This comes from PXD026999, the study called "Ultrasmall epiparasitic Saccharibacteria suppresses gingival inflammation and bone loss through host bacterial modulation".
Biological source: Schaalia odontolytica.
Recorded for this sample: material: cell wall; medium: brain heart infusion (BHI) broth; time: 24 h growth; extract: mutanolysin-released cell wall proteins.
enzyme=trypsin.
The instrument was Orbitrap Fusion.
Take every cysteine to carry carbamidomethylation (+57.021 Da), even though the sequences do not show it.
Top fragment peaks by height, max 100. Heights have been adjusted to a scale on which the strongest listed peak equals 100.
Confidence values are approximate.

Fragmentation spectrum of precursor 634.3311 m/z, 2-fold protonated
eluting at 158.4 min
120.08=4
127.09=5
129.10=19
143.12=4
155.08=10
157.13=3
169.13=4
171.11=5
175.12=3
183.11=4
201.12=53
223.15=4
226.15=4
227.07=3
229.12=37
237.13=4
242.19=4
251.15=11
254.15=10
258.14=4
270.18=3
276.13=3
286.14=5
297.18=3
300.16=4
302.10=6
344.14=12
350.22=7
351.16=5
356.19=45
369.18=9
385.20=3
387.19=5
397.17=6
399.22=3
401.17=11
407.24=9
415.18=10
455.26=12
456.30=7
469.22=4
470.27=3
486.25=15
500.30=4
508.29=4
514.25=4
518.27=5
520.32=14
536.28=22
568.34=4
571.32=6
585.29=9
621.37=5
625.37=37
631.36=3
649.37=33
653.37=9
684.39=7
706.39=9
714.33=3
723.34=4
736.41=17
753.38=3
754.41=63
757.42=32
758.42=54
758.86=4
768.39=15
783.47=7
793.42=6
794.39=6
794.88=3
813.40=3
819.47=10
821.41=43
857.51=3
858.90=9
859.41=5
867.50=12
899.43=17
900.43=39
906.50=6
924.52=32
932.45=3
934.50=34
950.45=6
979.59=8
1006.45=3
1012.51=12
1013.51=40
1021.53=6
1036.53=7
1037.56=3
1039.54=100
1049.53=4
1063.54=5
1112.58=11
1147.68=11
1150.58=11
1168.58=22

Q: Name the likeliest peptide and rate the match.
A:
- VEDGIEGLVHIS (99%)

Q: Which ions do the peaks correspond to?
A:
mz,ion
356.19,y3
455.26,y4
568.34,y5
625.37,y6
754.41,y7
867.50,y8
924.52,y9
1039.54,y10
1168.58,y11
229.12,b2
344.14,b3
401.17,b4
514.25,b5
813.40,b8
1049.53,b10
736.41,y7-H2O
906.50,y9-H2O
1021.53,y10-H2O
1150.58,y11-H2O
201.12,a2
486.25,a5
270.18,internal GLV
286.14,internal DGI
300.16,internal GIE
302.10,internal EDG
350.22,internal LVH
399.22,internal EGLV
407.24,internal GLVH
415.18,internal EDGI

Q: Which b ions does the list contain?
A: b2, b3, b4, b5, b8 and b10.